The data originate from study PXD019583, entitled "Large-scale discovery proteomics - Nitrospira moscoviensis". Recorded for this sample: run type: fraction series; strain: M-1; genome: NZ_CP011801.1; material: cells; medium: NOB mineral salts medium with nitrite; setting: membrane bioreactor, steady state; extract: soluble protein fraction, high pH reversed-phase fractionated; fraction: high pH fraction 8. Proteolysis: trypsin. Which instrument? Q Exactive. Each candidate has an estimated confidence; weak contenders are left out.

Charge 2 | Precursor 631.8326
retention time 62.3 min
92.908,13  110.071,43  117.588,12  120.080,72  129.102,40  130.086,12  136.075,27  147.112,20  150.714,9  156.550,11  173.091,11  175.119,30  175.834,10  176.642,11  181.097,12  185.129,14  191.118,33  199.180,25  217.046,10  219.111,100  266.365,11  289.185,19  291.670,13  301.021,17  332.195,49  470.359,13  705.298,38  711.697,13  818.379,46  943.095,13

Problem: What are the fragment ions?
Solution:
147.112  y1 +K
289.185  y3 +AA
705.298  y7
818.379  y8 +I
219.111  b2 +FA
332.195  b3 +L
129.102  y1-H2O
130.086  y1-NH3
191.118  a2
185.129  AL internal
120.080  immonium F

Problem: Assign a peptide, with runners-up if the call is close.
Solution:
- FALIIGDDEAAK (prob. 0.99)

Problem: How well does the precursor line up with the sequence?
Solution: Compared with the calculated m/z (631.8350), the error amounts to -3.8 ppm.